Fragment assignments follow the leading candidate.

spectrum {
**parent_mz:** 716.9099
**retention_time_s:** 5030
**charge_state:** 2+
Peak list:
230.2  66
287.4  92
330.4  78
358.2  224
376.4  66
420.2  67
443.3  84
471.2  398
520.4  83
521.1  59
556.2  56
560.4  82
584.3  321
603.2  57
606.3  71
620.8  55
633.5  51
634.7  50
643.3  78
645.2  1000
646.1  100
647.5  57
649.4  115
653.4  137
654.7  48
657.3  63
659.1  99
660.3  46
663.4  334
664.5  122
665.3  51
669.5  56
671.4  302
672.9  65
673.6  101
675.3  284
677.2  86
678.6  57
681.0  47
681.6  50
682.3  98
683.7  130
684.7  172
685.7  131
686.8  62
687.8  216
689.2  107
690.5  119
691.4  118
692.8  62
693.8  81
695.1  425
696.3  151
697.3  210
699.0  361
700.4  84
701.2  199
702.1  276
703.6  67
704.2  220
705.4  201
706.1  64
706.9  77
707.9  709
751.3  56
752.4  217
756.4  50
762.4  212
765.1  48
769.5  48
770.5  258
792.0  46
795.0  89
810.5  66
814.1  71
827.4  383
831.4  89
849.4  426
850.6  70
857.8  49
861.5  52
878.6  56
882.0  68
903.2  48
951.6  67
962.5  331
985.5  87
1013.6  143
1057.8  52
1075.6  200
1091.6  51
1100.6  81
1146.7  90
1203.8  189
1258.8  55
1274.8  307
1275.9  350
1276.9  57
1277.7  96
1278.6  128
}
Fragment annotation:
358.2	b2
420.2	y4
443.3	a3
471.2	b3
584.3	b4
606.3	y5
643.3	a5
653.4	b5-H2O
663.4	y6
664.5	y6 isotope
671.4	b5
707.9	p-H2O++
752.4	b6-H2O
762.4	y7
770.5	b6
827.4	b7
831.4	y8-H2O
849.4	y8
962.5	y9
1013.6	b8
1075.6	y10
1100.6	b9
1146.7	y11
1258.8	b11
Peptide matches:
1. (tmt)-GALLSVGWSTGR: almost certain
Formula: C61[13C]4H106N17[15N]O18
Calculated monoisotopic mass: 1431.8037 Da
Backbone bonds with an ion: 10 of 11
Residues whose order the peaks leave open: T10-G11

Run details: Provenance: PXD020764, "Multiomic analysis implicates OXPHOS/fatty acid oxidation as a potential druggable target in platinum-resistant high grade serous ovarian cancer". The biological material was derived from Homo sapiens. Sample details: material: cells; health: high grade serous ovarian cancer; extract: acetyl-lysine peptide enrichment (acetylome); multiplexed conditions: cell line pairs (platinum-sensitive and resistant), carboplatin 8 h, 24 h or vehicle, plus bridge channel. Digestion of the proteins employed trypsin. The peptide ions were fragmented by CID; the mass spectrometer was Orbitrap Fusion. Low-resolution MS/MS; allow 0.5 m/z on fragment masses.